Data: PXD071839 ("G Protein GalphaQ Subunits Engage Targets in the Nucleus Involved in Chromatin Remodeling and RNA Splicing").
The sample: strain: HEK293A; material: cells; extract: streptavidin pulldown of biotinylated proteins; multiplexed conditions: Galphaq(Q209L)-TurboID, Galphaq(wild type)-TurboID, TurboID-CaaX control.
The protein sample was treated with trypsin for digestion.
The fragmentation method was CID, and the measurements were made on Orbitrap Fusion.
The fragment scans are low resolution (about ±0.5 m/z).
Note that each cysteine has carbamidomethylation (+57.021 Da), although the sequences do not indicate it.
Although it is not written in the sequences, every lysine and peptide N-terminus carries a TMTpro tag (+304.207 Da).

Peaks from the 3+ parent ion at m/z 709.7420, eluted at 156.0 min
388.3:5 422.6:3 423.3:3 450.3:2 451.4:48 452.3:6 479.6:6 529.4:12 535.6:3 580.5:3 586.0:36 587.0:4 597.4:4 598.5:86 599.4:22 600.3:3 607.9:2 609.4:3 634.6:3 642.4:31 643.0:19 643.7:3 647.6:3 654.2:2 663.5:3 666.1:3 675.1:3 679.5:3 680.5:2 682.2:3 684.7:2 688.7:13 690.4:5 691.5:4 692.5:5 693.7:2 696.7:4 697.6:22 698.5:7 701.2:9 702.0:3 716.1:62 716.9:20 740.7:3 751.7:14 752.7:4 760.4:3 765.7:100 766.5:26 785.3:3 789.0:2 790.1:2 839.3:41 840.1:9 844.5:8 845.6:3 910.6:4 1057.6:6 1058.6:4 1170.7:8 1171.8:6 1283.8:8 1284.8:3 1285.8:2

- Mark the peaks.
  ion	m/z
y1	451.4
y2	598.5
y3	697.6
y4	844.5
y7²⁺	609.4
b5	910.6
b6	1057.6
b6²⁺	529.4
b7	1170.7
b7²⁺	586.0
b8	1283.8
b8²⁺	642.4
b9²⁺	716.1
b10²⁺	765.7
b11²⁺	839.3
y2-H2O	580.5
y3-H2O	679.5
y1 isotope	452.3
y2 isotope	599.4
y3 isotope	698.5
y4 isotope	845.6
b6 isotope	1058.6
b7 isotope	1171.8
b8 isotope	1284.8

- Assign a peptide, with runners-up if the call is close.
  - IDFTEFLLM[Oxidation]VFK (99%)

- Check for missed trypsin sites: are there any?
  None.

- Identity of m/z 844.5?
  mz=844.5; ion=y4; description=the last 4 residues (MVFK), charge 1+

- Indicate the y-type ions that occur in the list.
  y1, y2, y3, y4 and y7.

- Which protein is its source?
  Filaggrin (FLG, P20930), residues 69 to 80.